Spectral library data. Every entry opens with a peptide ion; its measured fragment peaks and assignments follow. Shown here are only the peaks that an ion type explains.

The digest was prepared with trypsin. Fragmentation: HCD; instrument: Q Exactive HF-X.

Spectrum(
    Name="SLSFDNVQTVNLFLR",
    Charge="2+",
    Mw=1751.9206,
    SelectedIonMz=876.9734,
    mz=[120.082, 173.131, 175.121, 201.126, 270.148, 288.159, 288.206, 311.176, 329.188, 350.139, 377.147, 435.277, 464.183, 532.246, 548.363, 647.275, 662.407, 746.351, 761.477, 763.365, 862.527, 972.580, 973.564, 990.584, 1089.653, 1203.702, 1318.724, 1552.825],
    relInt=[116, 318, 141, 263, 128, 138, 118, 104, 108, 126, 61, 198, 61, 60, 86, 80, 325, 67, 202, 102, 459, 92, 126, 1000, 236, 206, 267, 79],
    annotation=["Imm-F", "a2", "y1", "b2", "b3-H2O", "b3", "y2", "int(VQT-H2O)", "int(VQT)", "int(SFD)", "int(FDN)", "y3", "int(SFDN)", "b5-H2O", "y4", "b6-NH3", "y5", "b7-NH3", "y6", "b7", "y7", "y8-H2O", "y8-NH3", "y8", "y9", "y10", "y11", "y13"]
)
Assignment confidence: good